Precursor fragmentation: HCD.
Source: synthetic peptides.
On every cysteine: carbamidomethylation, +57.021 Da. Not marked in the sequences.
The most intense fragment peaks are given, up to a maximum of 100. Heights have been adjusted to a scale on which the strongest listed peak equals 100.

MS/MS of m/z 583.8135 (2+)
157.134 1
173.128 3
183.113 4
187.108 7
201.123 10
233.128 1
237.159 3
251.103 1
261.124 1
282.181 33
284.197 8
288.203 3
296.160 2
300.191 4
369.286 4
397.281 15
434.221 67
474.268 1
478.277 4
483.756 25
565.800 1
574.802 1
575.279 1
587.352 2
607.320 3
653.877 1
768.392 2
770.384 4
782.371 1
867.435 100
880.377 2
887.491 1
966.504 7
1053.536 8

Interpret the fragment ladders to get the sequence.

The precursor appears at m/z 583.8135 with charge 2+; its neutral mass is 1165.612 Da.

y series, reading in from the C-terminus, initial value water plus a proton (19.018):
y ion 478.277: +459.259 = a gap (residues unknown)
y ion 607.320: +129.043 = E
y ion 770.384: +163.064 = Y
y ion 867.435: +97.051 = P
y ion 966.504: +99.069 = V
y ion 1053.536: +87.032 = S
Delta (MH+ - last y): 113.08 = L/I

b ladder, starting at 1.007 for a proton, read from the N-terminus:
b2 201.123: +200.116 = a gap (could be L/I + S, or T + V, in either order)
b3 300.191: +99.068 = V

Sequence with mass gaps: LSVPYE{459.259}. Each L may be isoleucine.

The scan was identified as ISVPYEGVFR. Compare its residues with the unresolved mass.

GVFR weighs 459.259, for the gap of 459.259.
The peptide's calculated mass is 1165.613 Da.

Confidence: almost certain, 99%
Explained peaks: y7+ at 867.435, y7++ at 434.221, b3-H2O+ at 282.181, y8++ at 483.756, b2+ at 201.123, y9+ at 1053.536, int(SV) at 187.108, y8+ at 966.504, y6+ at 770.384, b2-H2O+ at 183.113, b3+ at 300.191, y4+ at 478.277, y5+ at 607.320, a2+ at 173.128, precursor-H2O++ at 574.802, int(PY) at 261.124, int(PY-CO) at 233.128